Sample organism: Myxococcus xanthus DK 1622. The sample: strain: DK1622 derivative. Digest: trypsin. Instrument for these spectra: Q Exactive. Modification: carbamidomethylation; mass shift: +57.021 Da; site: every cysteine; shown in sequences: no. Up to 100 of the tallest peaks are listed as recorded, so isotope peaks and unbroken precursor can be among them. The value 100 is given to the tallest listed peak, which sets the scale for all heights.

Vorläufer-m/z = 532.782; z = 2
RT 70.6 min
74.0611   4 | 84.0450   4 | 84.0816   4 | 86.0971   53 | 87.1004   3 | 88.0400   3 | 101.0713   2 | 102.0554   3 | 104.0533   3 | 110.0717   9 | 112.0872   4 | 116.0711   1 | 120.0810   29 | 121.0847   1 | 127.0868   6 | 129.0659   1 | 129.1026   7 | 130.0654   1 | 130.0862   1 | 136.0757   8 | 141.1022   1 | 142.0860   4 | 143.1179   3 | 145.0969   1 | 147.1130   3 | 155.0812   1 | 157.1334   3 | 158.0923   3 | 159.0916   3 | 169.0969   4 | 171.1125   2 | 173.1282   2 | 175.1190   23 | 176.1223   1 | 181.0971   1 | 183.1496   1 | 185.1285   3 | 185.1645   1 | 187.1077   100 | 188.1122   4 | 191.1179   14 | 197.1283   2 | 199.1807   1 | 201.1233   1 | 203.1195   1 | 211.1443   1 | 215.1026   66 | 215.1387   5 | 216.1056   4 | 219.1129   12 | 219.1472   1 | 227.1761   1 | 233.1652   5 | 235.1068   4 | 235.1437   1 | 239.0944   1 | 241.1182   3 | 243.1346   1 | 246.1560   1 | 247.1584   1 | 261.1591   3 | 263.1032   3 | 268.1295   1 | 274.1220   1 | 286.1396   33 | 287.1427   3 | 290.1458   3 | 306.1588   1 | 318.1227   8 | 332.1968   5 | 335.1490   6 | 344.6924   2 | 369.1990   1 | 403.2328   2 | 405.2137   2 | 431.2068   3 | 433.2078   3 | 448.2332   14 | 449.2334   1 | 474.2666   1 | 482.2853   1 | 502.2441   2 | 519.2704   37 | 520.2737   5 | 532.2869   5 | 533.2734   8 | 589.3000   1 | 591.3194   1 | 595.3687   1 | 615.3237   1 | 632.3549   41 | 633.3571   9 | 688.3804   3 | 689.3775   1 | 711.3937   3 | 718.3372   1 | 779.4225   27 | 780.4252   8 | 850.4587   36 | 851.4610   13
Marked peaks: 175.12 [y1 +R] | 335.15 [y2 +C] | 448.23 [y3 +L] | 519.27 [y4 +A] | 632.35 [y5 +L] | 779.42 [y6 +F] | 850.46 [y7 +A] | 215.10 [b2 +DV] | 286.14 [b3 +A] | 433.21 [b4 +F] | 158.09 [y1-NH3] | 318.12 [y2-NH3] | 431.21 [y3-NH3] | 502.24 [y4-NH3] | 615.32 [y5-NH3] | 268.13 [b3-H2O] | 88.04 [a1] | 187.11 [a2] | 405.21 [a4] | 143.12 [internal VA-CO] | 157.13 [internal LA-CO] | 171.11 [internal VA] | 185.13 [internal LA] | 191.12 [internal AF-CO] | 219.11 [internal AF] | 233.17 [internal FL-CO] | 261.16 [internal FL] | 274.12 [internal LC] | 332.20 [internal AFL] | 403.23 [internal AFLA] | 86.10 [imm. L/I] | 112.09 [imm. R-NH3] | 120.08 [imm. F] | 87.10 [imm. L/I 13C] | 121.08 [imm. F 13C] | 176.12 [y1 13C] | 188.11 [a2 13C] | 216.11 [b2 13C] | 287.14 [b3 13C] | 449.23 [y3 13C] | 520.27 [y4 13C] | 633.36 [y5 13C] | 780.43 [y6 13C] | 851.46 [y7 13C]
Possible identities:
1. DVAFLALCR | 0.99
Intensity explained: 82% | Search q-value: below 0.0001 | Observed mass: 1063.549 Da | Order taken from the database: D1-V2